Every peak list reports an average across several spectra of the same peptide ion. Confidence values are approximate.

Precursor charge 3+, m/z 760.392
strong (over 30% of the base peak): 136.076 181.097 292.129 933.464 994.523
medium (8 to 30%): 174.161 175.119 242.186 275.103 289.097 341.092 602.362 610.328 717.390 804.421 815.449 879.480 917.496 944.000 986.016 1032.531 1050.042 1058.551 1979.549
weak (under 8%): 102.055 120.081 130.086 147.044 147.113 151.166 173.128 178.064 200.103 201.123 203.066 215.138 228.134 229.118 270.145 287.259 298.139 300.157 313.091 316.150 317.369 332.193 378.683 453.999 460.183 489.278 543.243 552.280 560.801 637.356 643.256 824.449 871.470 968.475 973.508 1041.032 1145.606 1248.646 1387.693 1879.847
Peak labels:
- 175.119: y1 +R
- 489.278: y4 +NSL
- 602.362: y5 +I
- 717.390: y6 +D
- 804.421: y7 +S
- 933.464: y8 +E
- 1032.531: y9 +V
- 1145.606: y10 +L
- 815.449: y14²⁺
- 879.480: y15²⁺ +Q
- 944.000: y16²⁺ +E
- 994.523: y17²⁺ +T
- 1058.551: y18²⁺ +Q
- 292.129: b2 +YQ
- 986.016: y17-NH3²⁺
- 1050.042: y18-NH3²⁺
- 275.103: b2-NH3
- 173.128: int(SL-CO)
- 201.123: int(SL)
- 203.066: int(SD)
- 228.134: int(IN)
- 229.118: int(VE)
- 298.139: int(VES-H2O)
- 316.150: int(VES)
- 102.055: Imm-E
- 136.076: Imm-Y
Suggested sequence: YQTEQSLRQLVESDINSLR
Chance of being right: 0.99
Explained intensity: 66% | Bonds covered: 13 of 18 | From protein: Keratin, type I cuticular Ha3-II (KRT33B, Q14525) | Protein positions: 145-163 | Order not shown by the fragments: S6-Q9, N16-L18

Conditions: Material from Homo sapiens was analysed. Spectra were acquired by HCD fragmentation.